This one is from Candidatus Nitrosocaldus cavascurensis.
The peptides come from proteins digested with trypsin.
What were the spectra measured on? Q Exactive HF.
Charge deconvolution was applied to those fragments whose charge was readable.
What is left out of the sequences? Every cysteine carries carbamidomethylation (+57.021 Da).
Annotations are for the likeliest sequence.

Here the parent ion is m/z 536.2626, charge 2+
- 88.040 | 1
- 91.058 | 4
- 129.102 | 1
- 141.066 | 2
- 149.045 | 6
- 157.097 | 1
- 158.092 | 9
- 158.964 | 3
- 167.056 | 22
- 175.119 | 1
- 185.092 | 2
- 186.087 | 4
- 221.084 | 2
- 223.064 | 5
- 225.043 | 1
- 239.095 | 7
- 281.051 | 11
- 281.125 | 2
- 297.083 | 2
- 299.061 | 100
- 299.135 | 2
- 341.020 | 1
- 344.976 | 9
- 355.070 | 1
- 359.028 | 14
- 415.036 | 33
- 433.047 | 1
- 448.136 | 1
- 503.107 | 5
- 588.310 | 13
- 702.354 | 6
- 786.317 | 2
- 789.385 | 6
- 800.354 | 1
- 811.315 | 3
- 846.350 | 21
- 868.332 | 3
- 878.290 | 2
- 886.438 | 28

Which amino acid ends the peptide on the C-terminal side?
Arginine (R)

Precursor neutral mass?
1070.511 Da [(m/z − 1.00728) × 2].

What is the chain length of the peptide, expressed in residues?
11 amino acid residues.

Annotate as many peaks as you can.
  175.119 y1 +R
  588.310 y6
  702.354 y7 +N
  789.385 y8 +S
  886.438 y9 +P
  186.087 b2 +NA
  158.092 a2

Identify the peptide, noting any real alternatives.
NAPSNPATGSR - 99%

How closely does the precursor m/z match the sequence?
That is an error of +0.2 ppm, since the calculated m/z is 536.2625.

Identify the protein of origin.
Putative Surface associated S-layer protein (NCAV_0187, A0A2K5AP30), residues 302 to 312.